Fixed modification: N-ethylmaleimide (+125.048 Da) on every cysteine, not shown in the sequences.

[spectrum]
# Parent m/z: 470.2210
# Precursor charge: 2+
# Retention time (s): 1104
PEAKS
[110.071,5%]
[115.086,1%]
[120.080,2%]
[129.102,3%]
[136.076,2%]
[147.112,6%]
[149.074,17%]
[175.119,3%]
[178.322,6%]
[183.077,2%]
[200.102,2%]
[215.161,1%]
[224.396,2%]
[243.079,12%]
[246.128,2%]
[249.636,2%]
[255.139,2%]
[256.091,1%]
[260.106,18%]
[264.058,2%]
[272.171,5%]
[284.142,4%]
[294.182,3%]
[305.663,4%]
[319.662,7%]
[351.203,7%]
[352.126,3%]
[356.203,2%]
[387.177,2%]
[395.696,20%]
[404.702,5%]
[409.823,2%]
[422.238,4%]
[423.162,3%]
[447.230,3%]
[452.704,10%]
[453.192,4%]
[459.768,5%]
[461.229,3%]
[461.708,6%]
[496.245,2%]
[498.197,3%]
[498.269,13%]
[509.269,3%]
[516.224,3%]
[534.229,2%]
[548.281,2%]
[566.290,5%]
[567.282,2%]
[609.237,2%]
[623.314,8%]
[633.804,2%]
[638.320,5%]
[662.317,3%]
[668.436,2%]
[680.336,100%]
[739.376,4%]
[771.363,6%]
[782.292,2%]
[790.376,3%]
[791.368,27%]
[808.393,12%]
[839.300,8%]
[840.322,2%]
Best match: MQGGGSAGFK (secure)
Mods: none
Intensity explained: 60%
Backbone bonds with an ion: 9 of 9
Peak annotations: 120.080 -> immonium F, 129.102 -> y1-H2O, 147.112 -> y1, 243.079 -> b2-NH3, 255.139 -> y5(2+), 260.106 -> b2, 294.182 -> y2, 351.203 -> y3, 395.696 -> y9-H2O(2+), 404.702 -> y9(2+), 422.238 -> y4, 461.708 -> precursor-NH3(2+), 509.269 -> y5, 548.281 -> y6-H2O, 566.290 -> y6, 623.314 -> y7, 662.317 -> y8-H2O, 680.336 -> y8, 790.376 -> y9-H2O, 791.368 -> y9-NH3, 808.393 -> y9

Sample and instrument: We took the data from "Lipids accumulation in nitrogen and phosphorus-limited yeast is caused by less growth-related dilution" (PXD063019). Organisms in this study: Yarrowia lipolytica and Rhodotorula toruloides. Proteins were digested with trypsin. These are HCD spectra.